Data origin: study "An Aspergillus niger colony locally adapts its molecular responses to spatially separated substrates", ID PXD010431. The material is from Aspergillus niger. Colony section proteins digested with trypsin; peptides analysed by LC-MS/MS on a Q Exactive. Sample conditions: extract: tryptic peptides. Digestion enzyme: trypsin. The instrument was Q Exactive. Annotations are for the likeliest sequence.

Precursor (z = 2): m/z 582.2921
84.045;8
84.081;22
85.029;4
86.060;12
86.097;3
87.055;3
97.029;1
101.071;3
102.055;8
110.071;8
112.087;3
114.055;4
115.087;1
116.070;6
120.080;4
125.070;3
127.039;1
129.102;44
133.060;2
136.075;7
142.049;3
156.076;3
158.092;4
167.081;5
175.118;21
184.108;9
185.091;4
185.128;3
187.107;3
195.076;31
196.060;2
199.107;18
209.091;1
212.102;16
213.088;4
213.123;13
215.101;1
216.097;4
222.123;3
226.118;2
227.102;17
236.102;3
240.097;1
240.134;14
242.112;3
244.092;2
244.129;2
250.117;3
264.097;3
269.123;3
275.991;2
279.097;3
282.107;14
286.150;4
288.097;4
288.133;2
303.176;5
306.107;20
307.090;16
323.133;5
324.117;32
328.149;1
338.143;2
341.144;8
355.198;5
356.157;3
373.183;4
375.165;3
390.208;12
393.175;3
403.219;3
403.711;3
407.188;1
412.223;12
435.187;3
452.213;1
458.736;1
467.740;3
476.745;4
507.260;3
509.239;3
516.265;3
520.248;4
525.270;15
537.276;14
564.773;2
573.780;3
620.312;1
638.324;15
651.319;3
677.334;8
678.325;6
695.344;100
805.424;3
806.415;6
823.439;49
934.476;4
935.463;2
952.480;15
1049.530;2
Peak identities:
| m/z | ion |
|---|---|
| 84.05 | imm E-H2O |
| 84.08 | imm K-NH3 |
| 87.06 | a1 |
| 101.07 | imm Q |
| 102.06 | imm E |
| 112.09 | imm R-NH3 |
| 120.08 | imm F |
| 158.09 | y1-NH3 |
| 175.12 | y1 |
| 184.11 | a2 |
| 195.08 | b2-NH3 |
| 199.11 | internal-PE-CO |
| 209.09 | internal-PE-H2O |
| 212.10 | b2 |
| 216.10 | internal-SQ |
| 227.10 | internal-PE |
| 286.15 | y2-NH3 |
| 303.18 | y2 |
| 323.13 | b3-H2O |
| 324.12 | b3-NH3 |
| 341.14 | b3 |
| 355.20 | internal-PEK |
| 373.18 | y3-NH3 |
| 390.21 | y3 |
| 393.18 | internal-GTFS |
| 403.22 | y7-H2O^2+ |
| 403.71 | y7-NH3^2+ |
| 412.22 | y7^2+ |
| 452.21 | b4-NH3 |
| 467.74 | y8-H2O^2+ |
| 476.75 | y8^2+ |
| 509.24 | b5-NH3 |
| 516.27 | y9-H2O^2+ |
| 520.25 | y4-NH3 |
| 525.27 | y9^2+ |
| 537.28 | y4 |
| 573.78 | precursor-NH3^2+ |
| 620.31 | y5-H2O |
| 638.32 | y5 |
| 677.33 | y6-H2O |
| 695.34 | y6 |
| 805.42 | y7-H2O |
| 806.42 | y7-NH3 |
| 823.44 | y7 |
| 934.48 | y8-H2O |
| 935.46 | y8-NH3 |
| 952.48 | y8 |
| 1049.53 | y9 |
First choice: NPEKGTFSQR
ID confidence: secure, 99%
Runners-up: none found
PTMs: none; Elemental formula: C49H78N16O17; Theoretical neutral mass: 1162.5731 Da; Mass error: -3.0 ppm; Share of listed intensity explained: 66%; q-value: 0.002; Neutral mass: 1162.570 Da; Peptide ends: one end was not made by the enzyme